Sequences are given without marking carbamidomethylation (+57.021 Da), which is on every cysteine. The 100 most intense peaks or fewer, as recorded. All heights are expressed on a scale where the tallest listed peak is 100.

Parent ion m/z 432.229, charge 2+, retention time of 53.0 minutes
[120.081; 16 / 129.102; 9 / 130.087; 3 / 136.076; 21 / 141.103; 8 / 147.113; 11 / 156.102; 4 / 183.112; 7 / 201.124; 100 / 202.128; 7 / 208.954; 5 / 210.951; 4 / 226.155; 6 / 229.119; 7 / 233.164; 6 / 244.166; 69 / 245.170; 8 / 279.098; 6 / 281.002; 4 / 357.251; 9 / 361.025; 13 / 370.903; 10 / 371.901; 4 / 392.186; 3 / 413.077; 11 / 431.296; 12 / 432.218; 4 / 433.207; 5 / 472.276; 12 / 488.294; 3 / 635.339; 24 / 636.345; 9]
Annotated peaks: 129.102 [y1-H2O+], 130.087 [y1-NH3+], 136.076 [imm(Y)], 147.113 [y1+], 201.124 [a2+], 202.128 [a2+ isotope], 226.155 [y2-H2O+], 229.119 [b2+], 244.166 [y2+], 245.170 [y2+ isotope], 279.098 [int YD], 357.251 [y3+], 392.186 [b3+], 472.276 [y4+], 635.339 [y5+], 636.345 [y5+ isotope]
Assignment: DLYDLPK
Match probability: 99%
Other candidates: none
PTMs: none; Molecular formula: C40H62N8O13; Bond coverage: 5 of 6; Precursor neutral mass: 862.443 Da; Order not shown by the fragments: D1-L2

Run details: Digestion of the proteins employed trypsin. MS instrument: Orbitrap Fusion Lumos | fragmentation: HCD.